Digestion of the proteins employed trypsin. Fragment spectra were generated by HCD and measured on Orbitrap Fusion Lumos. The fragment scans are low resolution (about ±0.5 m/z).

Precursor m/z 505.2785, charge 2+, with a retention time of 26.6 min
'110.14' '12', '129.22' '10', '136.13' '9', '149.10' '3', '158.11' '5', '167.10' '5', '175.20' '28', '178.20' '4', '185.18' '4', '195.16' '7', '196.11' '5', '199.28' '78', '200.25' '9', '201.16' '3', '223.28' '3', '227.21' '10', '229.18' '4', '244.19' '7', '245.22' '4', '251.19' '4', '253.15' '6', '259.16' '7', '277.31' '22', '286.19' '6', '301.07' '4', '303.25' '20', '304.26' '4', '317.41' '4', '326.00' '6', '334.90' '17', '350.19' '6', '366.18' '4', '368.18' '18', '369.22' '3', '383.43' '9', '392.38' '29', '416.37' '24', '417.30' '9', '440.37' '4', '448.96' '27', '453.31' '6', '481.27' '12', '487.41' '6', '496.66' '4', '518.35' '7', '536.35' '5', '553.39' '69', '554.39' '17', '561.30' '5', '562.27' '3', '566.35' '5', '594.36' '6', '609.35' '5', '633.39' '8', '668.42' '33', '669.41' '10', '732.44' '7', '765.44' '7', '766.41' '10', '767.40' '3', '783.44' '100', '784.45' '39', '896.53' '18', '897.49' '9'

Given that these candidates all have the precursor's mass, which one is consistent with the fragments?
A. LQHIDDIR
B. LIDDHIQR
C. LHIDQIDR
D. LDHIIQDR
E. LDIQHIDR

LIDDHIQR, listed as B.

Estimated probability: 0.99
Peak assignments: 110.14 -> immonium H, 158.11 -> y1-NH3, 175.20 -> y1, 199.28 -> a2, 227.21 -> b2, 277.31 -> y4++, 286.19 -> y2-NH3, 303.25 -> y2, 334.90 -> y5++, 383.43 -> y6-H2O++, 392.38 -> y6++, 416.37 -> y3, 417.30 -> y3 iso1, 448.96 -> y7++, 536.35 -> y4-NH3, 553.39 -> y4, 554.39 -> y4 iso1, 566.35 -> a5, 594.36 -> b5, 668.42 -> y5, 669.41 -> y5 iso1, 765.44 -> y6-H2O, 766.41 -> y6-NH3, 767.40 -> y6-NH3 iso1, 783.44 -> y6, 784.45 -> y6 iso1, 896.53 -> y7, 897.49 -> y7 iso1